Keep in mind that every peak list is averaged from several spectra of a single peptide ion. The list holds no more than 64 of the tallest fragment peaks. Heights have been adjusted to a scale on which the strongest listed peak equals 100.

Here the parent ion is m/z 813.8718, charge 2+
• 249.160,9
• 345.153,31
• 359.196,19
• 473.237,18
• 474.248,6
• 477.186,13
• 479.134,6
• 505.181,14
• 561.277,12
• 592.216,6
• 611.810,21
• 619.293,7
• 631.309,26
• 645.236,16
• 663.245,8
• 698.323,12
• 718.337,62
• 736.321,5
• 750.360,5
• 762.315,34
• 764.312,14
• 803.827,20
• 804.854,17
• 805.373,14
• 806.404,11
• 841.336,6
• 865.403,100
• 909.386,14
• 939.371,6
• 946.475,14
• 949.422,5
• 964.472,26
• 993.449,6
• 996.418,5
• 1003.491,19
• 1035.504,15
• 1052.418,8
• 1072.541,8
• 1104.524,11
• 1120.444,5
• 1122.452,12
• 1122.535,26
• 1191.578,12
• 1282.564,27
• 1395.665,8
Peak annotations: 359.196 = y3 +PSR, 473.237 = y4 +N, 631.309 = y6 +AS, 718.337 = y7 +S, 865.403 = y8 +F, 964.472 = y9 +V, 1035.504 = y10 +A, 1122.535 = y11 +S, 1282.564 = y12 +C[Carbamidomethyl], 1395.665 = y13 +L, 698.323 = y13(2+), 345.153 = b3 +C[Carbamidomethyl]AL, 505.181 = b4 +C[Carbamidomethyl], 592.216 = b5 +S, 663.245 = b6 +A, 762.315 = b7 +V, 909.386 = b8 +F, 996.418 = b9 +S, 946.475 = y9-H2O, 1104.524 = y11-H2O, 645.236 = b6-H2O, 477.186 = a4, 804.854 = precursor-H2O(2+), 474.248 = y4 isotope
Peptide call: C[Carbamidomethyl]ALC[Carbamidomethyl]SAVFSASNPSR - high, 99%
Elemental formula: C66H107N21O23S2; Intensity explained: 71%

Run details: Source species: Zea mays. Ion dissociation was performed by CID.